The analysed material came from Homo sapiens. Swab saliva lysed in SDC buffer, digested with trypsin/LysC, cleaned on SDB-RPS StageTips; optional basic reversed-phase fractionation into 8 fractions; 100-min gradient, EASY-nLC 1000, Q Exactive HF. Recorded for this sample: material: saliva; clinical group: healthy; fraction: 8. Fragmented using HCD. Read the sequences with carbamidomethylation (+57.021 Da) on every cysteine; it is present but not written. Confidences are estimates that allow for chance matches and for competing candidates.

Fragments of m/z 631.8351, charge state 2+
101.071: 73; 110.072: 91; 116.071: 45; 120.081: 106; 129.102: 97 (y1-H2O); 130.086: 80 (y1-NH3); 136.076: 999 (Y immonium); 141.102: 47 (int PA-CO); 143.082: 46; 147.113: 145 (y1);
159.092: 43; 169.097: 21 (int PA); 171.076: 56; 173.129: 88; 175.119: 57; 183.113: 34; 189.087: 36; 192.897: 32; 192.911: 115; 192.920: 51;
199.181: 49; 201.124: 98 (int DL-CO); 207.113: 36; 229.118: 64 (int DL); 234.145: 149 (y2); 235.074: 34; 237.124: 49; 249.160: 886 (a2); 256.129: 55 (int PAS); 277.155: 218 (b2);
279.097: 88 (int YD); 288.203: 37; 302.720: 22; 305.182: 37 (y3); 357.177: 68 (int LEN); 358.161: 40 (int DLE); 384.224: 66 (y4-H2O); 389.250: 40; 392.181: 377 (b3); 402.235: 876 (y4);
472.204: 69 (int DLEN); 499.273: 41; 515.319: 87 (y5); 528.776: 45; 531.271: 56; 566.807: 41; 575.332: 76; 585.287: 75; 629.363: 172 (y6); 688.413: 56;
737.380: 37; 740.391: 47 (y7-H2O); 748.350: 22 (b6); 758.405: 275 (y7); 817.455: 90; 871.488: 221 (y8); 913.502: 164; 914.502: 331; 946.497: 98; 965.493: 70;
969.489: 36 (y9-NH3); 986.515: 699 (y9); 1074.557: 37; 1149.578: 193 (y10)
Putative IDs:
1. LYDLENLPASK (prob. 0.99)
Elemental formula: C57H91N13O19
Calculated monoisotopic mass: 1261.6554 Da
Precursor mass error: +0.2 ppm
Share of listed intensity explained: 73%
Protein match: Actin-related protein 2/3 complex subunit 2 (ARPC2, O15144)
Residues: 96-106
Measured neutral mass: 1261.656 Da
Order not shown by the fragments: none